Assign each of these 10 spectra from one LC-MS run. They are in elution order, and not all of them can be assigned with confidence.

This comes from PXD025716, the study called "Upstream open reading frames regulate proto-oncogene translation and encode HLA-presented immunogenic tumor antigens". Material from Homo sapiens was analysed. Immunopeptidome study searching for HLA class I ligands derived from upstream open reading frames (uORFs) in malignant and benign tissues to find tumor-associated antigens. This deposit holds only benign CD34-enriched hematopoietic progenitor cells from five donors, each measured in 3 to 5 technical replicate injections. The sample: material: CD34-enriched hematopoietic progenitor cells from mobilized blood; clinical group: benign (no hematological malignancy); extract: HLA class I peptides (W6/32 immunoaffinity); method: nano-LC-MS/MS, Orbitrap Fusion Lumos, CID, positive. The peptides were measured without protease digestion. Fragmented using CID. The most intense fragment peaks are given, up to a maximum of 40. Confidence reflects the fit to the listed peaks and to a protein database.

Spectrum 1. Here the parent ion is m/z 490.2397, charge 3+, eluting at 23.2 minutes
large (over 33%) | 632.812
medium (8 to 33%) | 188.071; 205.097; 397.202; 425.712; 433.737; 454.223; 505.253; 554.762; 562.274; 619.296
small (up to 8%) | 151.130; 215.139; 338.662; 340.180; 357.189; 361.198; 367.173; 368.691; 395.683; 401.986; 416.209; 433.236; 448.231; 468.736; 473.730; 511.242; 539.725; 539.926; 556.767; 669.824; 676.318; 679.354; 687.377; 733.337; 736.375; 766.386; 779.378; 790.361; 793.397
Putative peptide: REAPGPAGGGGGGSRW
Assignment confidence: 99%
Next best: none close
Calculated monoisotopic mass: 1467.6967 Da
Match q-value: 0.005
Precursor neutral mass: 1467.697 Da
Ion assignments:
| m/z | ion |
|---|---|
| 205.097 | y1 |
| 361.198 | y2 |
| 448.231 | y3 |
| 505.253 | y4 |
| 562.274 | y5 |
| 619.296 | y6 |
| 676.318 | y7 |
| 338.662 | y7^2 |
| 733.337 | y8 |
| 367.173 | y8^2 |
| 790.361 | y9 |
| 395.683 | y9^2 |
| 556.767 | y13^2 |
| 357.189 | b3 |
| 679.354 | b7 |
| 340.180 | b7^2 |
| 736.375 | b8 |
| 368.691 | b8^2 |
| 793.397 | b9 |
| 397.202 | b9^2 |
| 425.712 | b10^2 |
| 454.223 | b11^2 |
| 511.242 | b13^2 |
| 554.762 | b14^2 |
| 632.812 | b15^2 |
| 473.730 | b12-H2O^2 |

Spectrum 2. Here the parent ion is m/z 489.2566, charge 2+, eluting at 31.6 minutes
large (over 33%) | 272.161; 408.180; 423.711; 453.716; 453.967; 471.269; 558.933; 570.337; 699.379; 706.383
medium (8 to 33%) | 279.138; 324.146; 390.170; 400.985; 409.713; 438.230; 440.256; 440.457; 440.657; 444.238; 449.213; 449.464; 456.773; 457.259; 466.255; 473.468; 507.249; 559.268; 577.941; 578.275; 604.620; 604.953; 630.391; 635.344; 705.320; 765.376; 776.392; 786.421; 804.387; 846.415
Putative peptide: GRSAVVEM(+15.99)L
Assignment confidence: 99%
Next best: none close
Calculated monoisotopic mass: 976.5012 Da
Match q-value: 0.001
Precursor neutral mass: 976.499 Da
Ion assignments:
| m/z | ion |
|---|---|
| 279.138 | y2 |
| 408.180 | y3 |
| 507.249 | y4 |
| 471.269 | b5 |
| 570.337 | b6 |
| 699.379 | b7 |
| 846.415 | b8 |
| 423.711 | b8^2 |
| 390.170 | y3-H2O |
| 457.259 | p-CH4SO^2 |

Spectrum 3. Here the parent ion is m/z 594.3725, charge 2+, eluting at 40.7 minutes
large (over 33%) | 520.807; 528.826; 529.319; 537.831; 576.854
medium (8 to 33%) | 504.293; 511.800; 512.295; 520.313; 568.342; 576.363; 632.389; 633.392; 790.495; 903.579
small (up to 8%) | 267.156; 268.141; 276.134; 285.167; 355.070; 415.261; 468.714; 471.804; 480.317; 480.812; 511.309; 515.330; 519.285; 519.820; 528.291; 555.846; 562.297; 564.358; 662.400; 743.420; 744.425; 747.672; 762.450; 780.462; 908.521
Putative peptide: QRLKFRLNL
Assignment confidence: 99%
Next best: none close
Calculated monoisotopic mass: 1186.7299 Da
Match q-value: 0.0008
Precursor neutral mass: 1186.730 Da
Ion assignments:
| m/z | ion |
|---|---|
| 515.330 | y4 |
| 662.400 | y5 |
| 790.495 | y6 |
| 903.579 | y7 |
| 285.167 | b2 |
| 415.261 | b6^2 |
| 471.804 | b7^2 |
| 528.826 | b8^2 |
| 267.156 | b2-H2O |
| 268.141 | b2-NH3 |
| 519.820 | b8-H2O^2 |
| 520.313 | b8-NH3^2 |

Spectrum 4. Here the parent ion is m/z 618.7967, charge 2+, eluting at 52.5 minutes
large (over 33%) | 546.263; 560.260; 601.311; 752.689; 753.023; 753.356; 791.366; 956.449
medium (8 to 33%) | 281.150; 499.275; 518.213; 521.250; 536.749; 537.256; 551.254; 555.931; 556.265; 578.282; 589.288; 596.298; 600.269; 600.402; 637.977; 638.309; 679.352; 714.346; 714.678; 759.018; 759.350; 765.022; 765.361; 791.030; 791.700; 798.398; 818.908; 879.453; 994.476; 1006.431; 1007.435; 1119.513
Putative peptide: unassigned
Precursor neutral mass: 1235.579 Da

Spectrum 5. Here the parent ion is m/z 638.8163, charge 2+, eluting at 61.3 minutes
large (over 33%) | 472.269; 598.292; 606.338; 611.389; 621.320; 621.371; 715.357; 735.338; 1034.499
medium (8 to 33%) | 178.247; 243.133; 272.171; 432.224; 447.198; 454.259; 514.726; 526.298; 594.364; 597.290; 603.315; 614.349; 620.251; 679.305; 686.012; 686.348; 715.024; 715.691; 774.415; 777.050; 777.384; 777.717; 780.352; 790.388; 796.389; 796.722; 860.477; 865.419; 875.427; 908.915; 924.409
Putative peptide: IEMETQIHLY
Assignment confidence: 90%
Next best: none close
Calculated monoisotopic mass: 1275.6169 Da
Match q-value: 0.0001
Precursor neutral mass: 1275.618 Da
Ion assignments:
| m/z | ion |
|---|---|
| 432.224 | y3 |
| 774.415 | y6 |
| 1034.499 | y8 |
| 243.133 | b2 |

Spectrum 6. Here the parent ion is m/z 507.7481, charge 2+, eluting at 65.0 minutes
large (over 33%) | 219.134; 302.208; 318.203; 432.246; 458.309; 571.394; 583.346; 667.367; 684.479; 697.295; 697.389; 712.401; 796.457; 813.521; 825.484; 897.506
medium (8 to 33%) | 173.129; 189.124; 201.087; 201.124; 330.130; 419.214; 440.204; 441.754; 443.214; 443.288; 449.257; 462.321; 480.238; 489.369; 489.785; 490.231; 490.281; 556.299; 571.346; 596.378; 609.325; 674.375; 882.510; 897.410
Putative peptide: NYQSGFSLV
Assignment confidence: 90%
Next best: none close
Calculated monoisotopic mass: 1013.4818 Da
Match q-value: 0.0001
Precursor neutral mass: 1013.482 Da
Ion assignments:
| m/z | ion |
|---|---|
| 318.203 | y3 |
| 609.325 | y6 |
| 697.295 | b6 |
| 897.410 | b8 |

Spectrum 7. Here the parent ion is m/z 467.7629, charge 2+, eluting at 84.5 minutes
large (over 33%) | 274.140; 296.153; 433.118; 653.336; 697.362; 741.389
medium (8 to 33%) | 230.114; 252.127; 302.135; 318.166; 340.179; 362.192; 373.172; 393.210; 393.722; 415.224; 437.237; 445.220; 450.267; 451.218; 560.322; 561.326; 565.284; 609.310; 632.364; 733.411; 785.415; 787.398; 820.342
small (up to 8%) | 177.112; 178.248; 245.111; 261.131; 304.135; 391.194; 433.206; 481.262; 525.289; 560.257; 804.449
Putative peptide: unassigned
Precursor neutral mass: 933.511 Da

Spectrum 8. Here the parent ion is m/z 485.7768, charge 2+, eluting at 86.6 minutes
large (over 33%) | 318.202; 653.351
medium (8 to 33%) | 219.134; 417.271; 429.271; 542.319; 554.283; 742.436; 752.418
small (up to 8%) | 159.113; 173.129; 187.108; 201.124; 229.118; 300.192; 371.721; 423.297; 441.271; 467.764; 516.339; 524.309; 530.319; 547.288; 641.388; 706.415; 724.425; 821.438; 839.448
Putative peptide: DIPEVVVSL
Assignment confidence: 99%
Next best: none close
Calculated monoisotopic mass: 969.5383 Da
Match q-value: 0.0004
Precursor neutral mass: 969.539 Da
Ion assignments:
| m/z | ion |
|---|---|
| 219.134 | y2 |
| 318.202 | y3 |
| 417.271 | y4 |
| 516.339 | y5 |
| 742.436 | y7 |
| 229.118 | b2 |
| 554.283 | b5 |
| 653.351 | b6 |
| 752.418 | b7 |
| 839.448 | b8 |
| 300.192 | y3-H2O |
| 724.425 | y7-H2O |
| 821.438 | b8-H2O |
| 201.124 | a2 |
| 159.113 | internal VS-CO |
| 187.108 | internal VS |
| 524.309 | internal PEVVV |

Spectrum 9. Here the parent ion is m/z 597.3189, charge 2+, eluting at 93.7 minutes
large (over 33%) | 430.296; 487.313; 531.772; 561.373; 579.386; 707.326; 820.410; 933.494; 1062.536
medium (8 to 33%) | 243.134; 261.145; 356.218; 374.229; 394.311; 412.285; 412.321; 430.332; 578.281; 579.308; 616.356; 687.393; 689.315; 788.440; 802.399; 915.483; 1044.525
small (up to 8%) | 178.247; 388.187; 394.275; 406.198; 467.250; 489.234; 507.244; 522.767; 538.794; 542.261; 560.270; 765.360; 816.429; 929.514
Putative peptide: EYLTAEILEL
Assignment confidence: 99%
Next best: none close
Calculated monoisotopic mass: 1192.6227 Da
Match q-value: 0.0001
Precursor neutral mass: 1192.623 Da
Ion assignments:
| m/z | ion |
|---|---|
| 261.145 | y2 |
| 374.229 | y3 |
| 487.313 | y4 |
| 616.356 | y5 |
| 687.393 | y6 |
| 788.440 | y7 |
| 406.198 | b3 |
| 507.244 | b4 |
| 578.281 | b5 |
| 707.326 | b6 |
| 820.410 | b7 |
| 933.494 | b8 |
| 1062.536 | b9 |
| 243.134 | y2-H2O |
| 356.218 | y3-H2O |
| 388.187 | b3-H2O |
| 489.234 | b4-H2O |
| 560.270 | b5-H2O |
| 689.315 | b6-H2O |
| 802.399 | b7-H2O |
| 915.483 | b8-H2O |
| 1044.525 | b9-H2O |

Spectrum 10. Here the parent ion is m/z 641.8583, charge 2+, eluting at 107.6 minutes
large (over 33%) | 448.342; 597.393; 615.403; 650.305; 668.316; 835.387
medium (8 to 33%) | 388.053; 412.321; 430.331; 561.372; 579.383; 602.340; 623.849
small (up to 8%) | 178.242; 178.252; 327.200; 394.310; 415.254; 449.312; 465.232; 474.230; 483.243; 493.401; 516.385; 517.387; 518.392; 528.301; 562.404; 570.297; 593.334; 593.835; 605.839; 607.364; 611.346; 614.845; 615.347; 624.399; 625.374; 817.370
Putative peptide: none found
Precursor neutral mass: 1281.702 Da